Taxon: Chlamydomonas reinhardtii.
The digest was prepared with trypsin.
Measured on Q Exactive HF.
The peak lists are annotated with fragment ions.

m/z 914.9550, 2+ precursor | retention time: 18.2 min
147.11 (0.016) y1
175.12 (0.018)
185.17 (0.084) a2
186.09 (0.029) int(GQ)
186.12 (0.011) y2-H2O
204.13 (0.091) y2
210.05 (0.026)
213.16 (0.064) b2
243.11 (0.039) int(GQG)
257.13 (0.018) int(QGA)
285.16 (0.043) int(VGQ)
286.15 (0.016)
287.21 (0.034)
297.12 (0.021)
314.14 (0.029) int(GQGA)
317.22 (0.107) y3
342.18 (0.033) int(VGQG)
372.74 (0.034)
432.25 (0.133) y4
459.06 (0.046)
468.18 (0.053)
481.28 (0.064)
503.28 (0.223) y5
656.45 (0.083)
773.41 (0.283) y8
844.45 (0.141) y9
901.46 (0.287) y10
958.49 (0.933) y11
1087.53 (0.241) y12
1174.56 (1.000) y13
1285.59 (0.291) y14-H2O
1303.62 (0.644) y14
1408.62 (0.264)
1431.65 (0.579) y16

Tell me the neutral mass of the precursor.
Mass (neutral) 1827.895 Da, computed as (m/z − 1.00728) × 2.

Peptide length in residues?
20 residues in total.

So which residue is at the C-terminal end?
Lysine, K.

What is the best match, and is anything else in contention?
LVGQGAESEGGAGNVADIGK [firm, 99%]